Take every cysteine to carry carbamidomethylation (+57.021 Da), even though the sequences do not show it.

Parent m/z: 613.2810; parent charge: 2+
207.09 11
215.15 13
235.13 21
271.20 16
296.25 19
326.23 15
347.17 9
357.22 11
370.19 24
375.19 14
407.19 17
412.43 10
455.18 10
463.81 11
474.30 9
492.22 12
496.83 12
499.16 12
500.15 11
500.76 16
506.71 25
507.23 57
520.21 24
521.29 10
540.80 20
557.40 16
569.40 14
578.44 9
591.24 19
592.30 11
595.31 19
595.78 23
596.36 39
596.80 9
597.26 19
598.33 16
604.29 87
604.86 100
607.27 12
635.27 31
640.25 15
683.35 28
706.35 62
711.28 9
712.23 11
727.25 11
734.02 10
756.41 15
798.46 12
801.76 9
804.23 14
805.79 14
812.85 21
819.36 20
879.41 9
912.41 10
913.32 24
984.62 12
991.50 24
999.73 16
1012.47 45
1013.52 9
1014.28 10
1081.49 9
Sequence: AYGDLAQCTAR
Estimated probability: 0.99
Other candidates: none
Elemental formula: C50H80N16O18S; Calculated mass: 1224.5557 Da; Precursor mass error: -6.7 ppm; Source protein: Uncharacterized protein (AB1Y20_005593, A0AB34J704); Organism: Prymnesium parvum; Order taken from the database: A1-Y2, G3-D4, T9-R11
Identified fragments: 207.09 a2 | 235.13 b2 | 347.17 y3 | 407.19 b4 | 507.23 y4 | 520.21 b5 | 521.29 b5 M+1 | 591.24 b6 | 604.29 parent-H2O 2+ | 635.27 y5 | 706.35 y6 | 819.36 y7 | 879.41 b8 | 991.50 y9

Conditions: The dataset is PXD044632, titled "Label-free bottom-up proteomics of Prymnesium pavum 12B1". In terms of species, the sample is from Prymnesium parvum. The sample: strain: 12B1; material: lyophilized cell pellet; extract: tryptic peptides (urea/SDS lysate). The protease used was trypsin. The fragmentation method was CID, and the measurements were made on Orbitrap Fusion. Fragment tolerance: 0.5 m/z.